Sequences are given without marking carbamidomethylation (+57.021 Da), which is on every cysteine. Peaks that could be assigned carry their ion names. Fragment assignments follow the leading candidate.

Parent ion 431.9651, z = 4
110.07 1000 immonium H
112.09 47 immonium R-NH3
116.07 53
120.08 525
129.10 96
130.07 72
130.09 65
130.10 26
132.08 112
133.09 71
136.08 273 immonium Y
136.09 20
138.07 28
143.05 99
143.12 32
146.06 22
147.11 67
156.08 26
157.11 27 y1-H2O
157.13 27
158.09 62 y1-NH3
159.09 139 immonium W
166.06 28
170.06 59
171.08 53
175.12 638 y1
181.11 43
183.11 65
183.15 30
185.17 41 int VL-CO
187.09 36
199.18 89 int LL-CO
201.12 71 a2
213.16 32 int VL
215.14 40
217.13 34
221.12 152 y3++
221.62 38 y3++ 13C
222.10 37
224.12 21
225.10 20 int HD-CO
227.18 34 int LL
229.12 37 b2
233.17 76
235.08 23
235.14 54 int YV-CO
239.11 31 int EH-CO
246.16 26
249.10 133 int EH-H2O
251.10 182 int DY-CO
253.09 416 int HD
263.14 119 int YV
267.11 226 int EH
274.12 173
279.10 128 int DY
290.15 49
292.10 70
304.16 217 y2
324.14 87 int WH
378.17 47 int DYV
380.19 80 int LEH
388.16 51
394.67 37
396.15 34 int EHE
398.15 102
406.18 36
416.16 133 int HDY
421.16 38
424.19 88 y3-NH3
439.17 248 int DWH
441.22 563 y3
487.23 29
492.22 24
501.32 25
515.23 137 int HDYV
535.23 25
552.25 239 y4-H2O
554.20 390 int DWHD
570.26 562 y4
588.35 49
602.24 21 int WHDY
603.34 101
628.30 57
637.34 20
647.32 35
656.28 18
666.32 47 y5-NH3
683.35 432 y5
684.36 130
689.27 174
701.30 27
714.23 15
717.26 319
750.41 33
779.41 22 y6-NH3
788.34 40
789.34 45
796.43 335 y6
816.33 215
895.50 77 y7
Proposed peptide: IDWHDYVLLEHER
Reliability: high, 99%
Next best: none close
Chemical formula: C79H113N21O23 | Calculated mass: 1723.8318 Da | Backbone bonds with an ion: 8 of 12 | Order not fixed by the main ion series: I1-D2, W3-Y6

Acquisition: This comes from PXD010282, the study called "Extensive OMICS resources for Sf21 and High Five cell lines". Organisms in this study: Spodoptera frugiperda and Trichoplusia ni. Sample conditions: strain: Sf21; material: cells; extract: tryptic peptides, high pH reversed-phase prefractionated; method: MaxQuant Andromeda peak list, HCD FTMS. The proteins were cleaved with trypsin. Charge deconvolution was applied to those fragments whose charge was readable.